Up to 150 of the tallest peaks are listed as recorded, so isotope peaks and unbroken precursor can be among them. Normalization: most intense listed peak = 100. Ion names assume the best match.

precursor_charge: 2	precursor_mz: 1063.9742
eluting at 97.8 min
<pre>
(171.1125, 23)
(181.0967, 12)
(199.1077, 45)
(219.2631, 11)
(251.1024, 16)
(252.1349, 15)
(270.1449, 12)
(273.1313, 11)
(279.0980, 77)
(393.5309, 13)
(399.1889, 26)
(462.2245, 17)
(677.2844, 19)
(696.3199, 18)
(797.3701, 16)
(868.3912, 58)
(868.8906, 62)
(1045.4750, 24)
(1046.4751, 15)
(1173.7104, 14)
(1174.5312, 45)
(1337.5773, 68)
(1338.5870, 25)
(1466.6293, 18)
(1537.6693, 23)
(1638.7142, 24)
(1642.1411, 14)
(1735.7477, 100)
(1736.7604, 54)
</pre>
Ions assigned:
ion	m/z
y(4)+	462.2245
y(6)+ +SF	696.3199
y(7)+ +T	797.3701
y(9)+ +TF	1045.4750
y(10)+ +E	1174.5312
y(11)+ +Y	1337.5773
y(12)+ +E	1466.6293
y(13)+ +A	1537.6693
y(14)+ +T	1638.7142
y(15)+ +P	1735.7477
y(15)++	868.3912
b(2)+ +YD	279.0980
a(2)+	251.1024
internal PT-CO	171.1125
internal PT-H2O	181.0967
internal PT	199.1077
internal PTA-H2O	252.1349
internal PTA	270.1449
internal PTAE	399.1889
y(15)++ 13C	868.8906
y(9)+ 13C	1046.4751
y(11)+ 13C	1338.5870
y(15)+ 13C	1736.7604
Match: YDIPTAEYETFTSFDEAK
Reliability: 0.99
Elemental formula: C97H135N19O35; Calculated monoisotopic mass: 2125.9368 Da; Explained intensity: 91%; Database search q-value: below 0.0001; From protein: Phosphoribosylamine--glycine ligase (purD, P12039); Position in protein: 113-130; Protein's organism: Bacillus subtilis; Neutral mass: 2125.934 Da; Order not fixed by the main ion series: Y1-D2, T10-F11, S13-F14, D15-K18

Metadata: Species in the dataset: Escherichia coli and Bacillus subtilis subsp. subtilis 6051-HGW. The sample: strain: ATCC 6051; material: cells; medium: Bacillus minimal medium with glucose; treatment: glucose-2-13C labeling; dose: 0% 13C2 glucose (natural abundance). Digestion was done with trypsin. Spectra were recorded on Q Exactive Plus using HCD fragmentation.